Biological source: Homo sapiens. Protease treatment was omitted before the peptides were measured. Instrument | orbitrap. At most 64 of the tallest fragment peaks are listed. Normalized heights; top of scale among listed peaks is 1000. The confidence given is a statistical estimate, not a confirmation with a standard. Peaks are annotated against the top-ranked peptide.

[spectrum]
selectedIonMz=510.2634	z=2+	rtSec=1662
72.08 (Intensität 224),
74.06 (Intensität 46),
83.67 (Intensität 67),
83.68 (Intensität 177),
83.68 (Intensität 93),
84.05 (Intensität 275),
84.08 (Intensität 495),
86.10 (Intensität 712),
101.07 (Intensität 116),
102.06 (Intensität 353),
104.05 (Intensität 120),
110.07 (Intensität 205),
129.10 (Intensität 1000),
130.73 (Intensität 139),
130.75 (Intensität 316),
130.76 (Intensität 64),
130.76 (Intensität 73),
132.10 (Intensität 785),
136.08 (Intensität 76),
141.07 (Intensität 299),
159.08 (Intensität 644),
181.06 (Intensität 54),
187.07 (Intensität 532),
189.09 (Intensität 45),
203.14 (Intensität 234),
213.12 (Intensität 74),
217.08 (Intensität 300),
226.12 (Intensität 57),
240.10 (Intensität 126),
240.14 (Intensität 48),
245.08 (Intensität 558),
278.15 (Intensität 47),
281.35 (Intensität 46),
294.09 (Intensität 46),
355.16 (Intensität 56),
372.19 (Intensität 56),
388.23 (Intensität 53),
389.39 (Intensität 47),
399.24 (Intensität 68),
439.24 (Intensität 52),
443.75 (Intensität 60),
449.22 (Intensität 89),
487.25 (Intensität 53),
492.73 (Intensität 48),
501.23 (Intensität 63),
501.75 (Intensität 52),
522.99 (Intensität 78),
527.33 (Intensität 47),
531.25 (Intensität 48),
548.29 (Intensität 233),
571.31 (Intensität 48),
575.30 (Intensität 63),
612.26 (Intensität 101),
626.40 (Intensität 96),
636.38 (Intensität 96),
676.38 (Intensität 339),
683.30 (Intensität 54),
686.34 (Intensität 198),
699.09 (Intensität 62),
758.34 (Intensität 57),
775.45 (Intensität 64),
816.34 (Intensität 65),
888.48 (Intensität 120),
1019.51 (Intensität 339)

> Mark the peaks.
m/z 245.08: b2
m/z 84.08: imm K-NH3
m/z 102.06: imm E
m/z 676.38: y6
m/z 217.08: a2
m/z 84.05: imm E-H2O
m/z 548.29: y5
m/z 72.08: imm V
m/z 104.05: imm M
m/z 449.22: y4
m/z 775.45: y7
m/z 443.75: y8-H2O 2+
m/z 388.23: y7 2+
m/z 501.75: p-NH3 2+
m/z 571.31: b5
m/z 278.15: y2

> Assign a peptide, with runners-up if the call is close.
DEVKVGNKM (99%)

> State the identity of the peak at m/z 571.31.
m/z: 571.31 | Ion: b5 | Description: the first 5 residues (DEVKV), charge 1+

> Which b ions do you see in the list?
b2 and b5.

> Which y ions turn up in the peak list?
y2, y4, y5, y6 and y7.

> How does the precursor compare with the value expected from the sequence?
We calculate m/z 510.2631, so the error is +0.5 ppm.